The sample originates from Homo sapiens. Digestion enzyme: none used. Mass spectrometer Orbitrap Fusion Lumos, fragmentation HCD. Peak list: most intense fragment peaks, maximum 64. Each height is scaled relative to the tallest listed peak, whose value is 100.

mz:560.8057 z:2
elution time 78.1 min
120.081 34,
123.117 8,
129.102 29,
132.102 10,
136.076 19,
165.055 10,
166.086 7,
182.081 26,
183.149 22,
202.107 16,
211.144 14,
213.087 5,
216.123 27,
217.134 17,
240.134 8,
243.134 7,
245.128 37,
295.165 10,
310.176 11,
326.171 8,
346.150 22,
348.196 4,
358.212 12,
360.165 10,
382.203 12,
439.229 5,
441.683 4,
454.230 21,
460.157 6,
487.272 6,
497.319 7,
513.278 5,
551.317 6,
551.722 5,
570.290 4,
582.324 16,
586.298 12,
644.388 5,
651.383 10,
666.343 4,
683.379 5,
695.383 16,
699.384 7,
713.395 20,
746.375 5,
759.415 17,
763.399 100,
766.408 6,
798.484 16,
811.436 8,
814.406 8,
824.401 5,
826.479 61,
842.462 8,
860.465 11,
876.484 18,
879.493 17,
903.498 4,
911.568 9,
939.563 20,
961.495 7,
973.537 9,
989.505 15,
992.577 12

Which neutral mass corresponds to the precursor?
In daltons, 1119.597, from (m/z − 1.00728) × 2.

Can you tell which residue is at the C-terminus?
Y = tyrosine.

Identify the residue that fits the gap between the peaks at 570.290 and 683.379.
Gap of 113.089 observed, consistent with residue mass 113.084 for leucine or isoleucine (L/I).

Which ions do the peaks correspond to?
y1 +Y 182.081, y2 +K 310.176, y4 +LQ 551.317, y5 +D 666.343, y6 +P 763.399, y6^2 382.203, y7 +I 876.484, y8 +P 973.537, y8^2 487.272, b2 +FP 245.128, b3 +I 358.212, b5 +PD 570.290, b6 +L 683.379, b7 +Q 811.436, y6-NH3 746.375, a2 217.134, internal IPD 326.171, internal PDLQ 454.230, internal PDLQK 582.324, F immonium 120.081, Y immonium 136.076

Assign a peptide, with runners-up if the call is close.
1. FPIPDLQKY | 99%
Probably mixed in: KLLDIRSYL/2 at m/z 560.84, with y1 132.102, y2 295.165, y5 651.383, y6 766.408, y7 879.493, y8 992.577